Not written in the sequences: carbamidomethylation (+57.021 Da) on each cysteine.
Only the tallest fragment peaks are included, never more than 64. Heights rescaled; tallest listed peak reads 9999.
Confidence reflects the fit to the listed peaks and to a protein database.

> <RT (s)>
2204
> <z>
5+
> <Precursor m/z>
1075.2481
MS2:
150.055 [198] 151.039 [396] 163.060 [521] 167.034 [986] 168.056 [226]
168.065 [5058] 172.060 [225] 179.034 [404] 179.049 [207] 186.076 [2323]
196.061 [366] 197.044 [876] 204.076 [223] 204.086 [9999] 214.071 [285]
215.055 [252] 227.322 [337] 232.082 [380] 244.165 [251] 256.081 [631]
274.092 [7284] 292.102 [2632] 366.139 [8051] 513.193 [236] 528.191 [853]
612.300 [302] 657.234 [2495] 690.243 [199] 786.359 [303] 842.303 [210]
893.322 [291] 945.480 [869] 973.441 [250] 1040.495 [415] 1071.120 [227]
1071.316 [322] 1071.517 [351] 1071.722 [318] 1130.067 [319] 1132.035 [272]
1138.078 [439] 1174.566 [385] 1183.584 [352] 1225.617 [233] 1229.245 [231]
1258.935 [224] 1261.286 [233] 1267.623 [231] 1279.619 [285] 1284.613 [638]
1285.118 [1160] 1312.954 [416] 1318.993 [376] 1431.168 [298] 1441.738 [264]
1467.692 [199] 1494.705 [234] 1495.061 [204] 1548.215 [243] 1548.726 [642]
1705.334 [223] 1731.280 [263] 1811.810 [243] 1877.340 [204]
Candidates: not identified
Precursor neutral mass: 5371.204 Da

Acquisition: Sample conditions: material: plasma. Digestion enzyme: trypsin. Which fragmentation method? HCD.